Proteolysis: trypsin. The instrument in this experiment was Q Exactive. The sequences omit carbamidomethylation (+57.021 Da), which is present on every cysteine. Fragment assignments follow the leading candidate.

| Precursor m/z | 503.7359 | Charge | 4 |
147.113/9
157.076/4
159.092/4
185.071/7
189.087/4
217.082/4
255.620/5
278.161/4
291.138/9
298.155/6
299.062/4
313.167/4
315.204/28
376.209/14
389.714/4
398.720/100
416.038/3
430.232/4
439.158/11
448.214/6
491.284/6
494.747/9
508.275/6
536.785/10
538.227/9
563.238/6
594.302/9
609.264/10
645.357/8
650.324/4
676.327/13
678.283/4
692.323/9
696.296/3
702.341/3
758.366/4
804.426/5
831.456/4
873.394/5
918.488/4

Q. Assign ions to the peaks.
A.
m/z 147.113: y1
m/z 315.204: y3
m/z 430.232: y4
m/z 645.357: y6
m/z 831.456: y8
m/z 918.488: y9
m/z 508.275: y10++
m/z 536.785: y11++
m/z 594.302: y12++
m/z 702.341: y14++
m/z 439.158: b4
m/z 538.227: b5
m/z 609.264: b6
m/z 696.296: b7
m/z 678.283: b7-H2O

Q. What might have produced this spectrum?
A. GDHEVASEDGPSSVSKDPAK
Certainty: 99%

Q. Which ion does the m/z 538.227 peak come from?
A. Ion b5 is the peak at m/z 538.227: the first 5 residues (GDHEV), charge 1+.

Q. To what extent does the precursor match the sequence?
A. m/z calculated: 503.7355. Resulting error: +0.7 ppm.